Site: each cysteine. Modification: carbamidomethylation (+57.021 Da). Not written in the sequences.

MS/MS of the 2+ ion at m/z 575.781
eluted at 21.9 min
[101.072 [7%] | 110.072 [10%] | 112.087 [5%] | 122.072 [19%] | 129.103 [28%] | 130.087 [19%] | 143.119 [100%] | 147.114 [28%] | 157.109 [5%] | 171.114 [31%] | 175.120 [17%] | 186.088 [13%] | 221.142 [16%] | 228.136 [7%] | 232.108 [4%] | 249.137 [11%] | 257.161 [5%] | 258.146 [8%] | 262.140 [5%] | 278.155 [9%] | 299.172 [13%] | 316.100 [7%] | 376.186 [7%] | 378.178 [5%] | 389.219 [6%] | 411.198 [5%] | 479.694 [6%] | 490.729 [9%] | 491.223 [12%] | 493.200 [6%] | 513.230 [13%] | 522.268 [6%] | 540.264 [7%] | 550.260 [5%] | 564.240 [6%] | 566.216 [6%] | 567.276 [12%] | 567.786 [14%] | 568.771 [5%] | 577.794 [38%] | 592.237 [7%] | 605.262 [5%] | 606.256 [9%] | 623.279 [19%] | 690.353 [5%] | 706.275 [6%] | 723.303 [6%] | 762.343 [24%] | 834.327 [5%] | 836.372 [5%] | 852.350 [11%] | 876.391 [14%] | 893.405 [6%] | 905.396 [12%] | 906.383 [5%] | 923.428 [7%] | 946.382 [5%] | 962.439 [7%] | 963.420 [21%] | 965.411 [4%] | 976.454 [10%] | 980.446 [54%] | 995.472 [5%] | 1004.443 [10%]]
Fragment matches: 101.07 imm Q; 129.10 y1-H2O; 130.09 y1-NH3; 143.12 a2; 147.11 y1; 171.11 b2; 228.14 b3; 257.16 y2-H2O; 258.15 y2-NH3; 389.22 y3; 411.20 b5-H2O; 490.73 y9^2+; 540.26 y10^2+; 567.28 precursor-NH3^2+; 605.26 y5-H2O; 606.26 y5-NH3; 623.28 y5; 762.34 b8; 876.39 b9; 906.38 y8-NH3; 923.43 y8; 962.44 y9-H2O; 963.42 y9-NH3; 976.45 a10; 980.45 y9; 1004.44 b10
Proposed sequence: AVGSNVPDNQK with a sodium ion in place of a proton (+21.982 Da); the site is not settled
Match probability: 90%
Protein: Hsp12p (HSP12, A0A1D8PNC7) | Species: Candida albicans | Measured neutral mass: 1149.547 Da

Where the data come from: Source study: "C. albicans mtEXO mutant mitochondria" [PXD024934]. The sample was obtained from Candida albicans. Sample conditions: material: isolated mitochondria; extract: FASP trypsin digest. Digestion: trypsin. Fragmentation: HCD; instrument: LTQ Orbitrap Elite.